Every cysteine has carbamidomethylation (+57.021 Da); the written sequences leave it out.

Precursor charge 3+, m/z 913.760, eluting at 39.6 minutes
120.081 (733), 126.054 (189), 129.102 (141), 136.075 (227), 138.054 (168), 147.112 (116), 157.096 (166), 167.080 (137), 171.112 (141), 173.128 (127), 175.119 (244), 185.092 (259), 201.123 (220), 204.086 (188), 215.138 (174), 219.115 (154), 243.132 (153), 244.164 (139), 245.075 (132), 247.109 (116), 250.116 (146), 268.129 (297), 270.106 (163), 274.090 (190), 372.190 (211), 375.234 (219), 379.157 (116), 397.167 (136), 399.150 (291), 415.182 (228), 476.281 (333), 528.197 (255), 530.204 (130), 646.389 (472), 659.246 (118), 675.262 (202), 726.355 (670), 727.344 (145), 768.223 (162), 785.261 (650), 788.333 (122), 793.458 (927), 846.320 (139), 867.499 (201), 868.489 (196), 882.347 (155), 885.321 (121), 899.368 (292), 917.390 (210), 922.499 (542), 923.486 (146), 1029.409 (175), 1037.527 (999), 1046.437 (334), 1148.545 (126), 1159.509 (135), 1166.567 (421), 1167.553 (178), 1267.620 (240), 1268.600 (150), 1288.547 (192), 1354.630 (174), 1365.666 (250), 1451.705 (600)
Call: VTGNPGDEEFIEPSTEN[Deamidated]EFGLTSLR
ID confidence: 0.99
Next best: none
Monoisotopic mass: 2738.2559 Da | Explained intensity: 66% | Protein: Protein HEG homolog 1 (HEG1, Q9ULI3) | Species: Homo sapiens | Order not fixed by the main ion series: V1-T2, G3-N4, P5-E9, G20-L21, S23-L24
Assignments:
Imm-F: 120.081
internal-PS-CO: 157.096
internal-PS-H2O: 167.080
internal-GL: 171.112
a2: 173.128
y1: 175.119
internal-PS: 185.092
b2: 201.123
internal-LT: 215.138
internal-IE: 243.132
internal-DE: 245.075
internal-PGD: 270.106
b4: 372.190
y3: 375.234
internal-PGDE: 399.150
internal-EPST: 415.182
y4: 476.281
internal-PGDEE: 528.197
y6: 646.389
internal-PGDEEF: 675.262
y13++: 726.355
y7: 793.458
b9-NH3: 882.347
b9: 899.368
y8: 922.499
b10-NH3: 1029.409
y9: 1037.527
b10: 1046.437
y10-H2O: 1148.545
b11: 1159.509
y10: 1166.567
y11: 1267.620
y12: 1354.630
y13: 1451.705

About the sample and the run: Sample organism: Homo sapiens. Sample details: material: urine; clinical group: healthy; extract: protein fraction (ultrafiltration retentate, digested); fraction: fraction 3-5; method: LC-MS/MS, Q Exactive. Method used for fragmentation: HCD.